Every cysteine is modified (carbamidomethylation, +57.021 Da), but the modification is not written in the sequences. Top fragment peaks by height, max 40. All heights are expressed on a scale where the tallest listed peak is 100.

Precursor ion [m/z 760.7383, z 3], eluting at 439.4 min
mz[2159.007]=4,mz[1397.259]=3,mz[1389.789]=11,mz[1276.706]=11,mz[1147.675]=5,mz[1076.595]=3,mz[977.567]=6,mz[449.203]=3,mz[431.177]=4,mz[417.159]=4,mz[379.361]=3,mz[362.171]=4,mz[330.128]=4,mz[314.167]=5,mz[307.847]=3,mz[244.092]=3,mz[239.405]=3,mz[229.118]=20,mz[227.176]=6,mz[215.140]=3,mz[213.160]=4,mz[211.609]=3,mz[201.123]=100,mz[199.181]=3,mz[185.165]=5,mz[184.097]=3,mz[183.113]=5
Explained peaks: y8 at 977.567; y10 +AV at 1147.675; y11 +E at 1276.706; y12 +I at 1389.789; b2 +DL at 229.118; b4 +SD at 431.177; a2 at 201.123; internal VI-28 at 185.165; internal VI at 213.160; internal DVD at 330.128; internal VDF at 362.171; internal SDVD at 417.159
Matches:
- DLSDVDFVIEAVFEALEIKK	probable
Precursor mass error: -0.3 ppm | Backbone bonds with an ion: 6 of 19 | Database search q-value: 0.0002

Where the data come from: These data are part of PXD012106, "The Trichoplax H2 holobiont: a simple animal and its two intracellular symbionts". Material from Trichoplax sp. H2 was analysed. Conditions of this sample: material: whole animals. Protease for the digest: trypsin. Instrument: Q Exactive, HCD.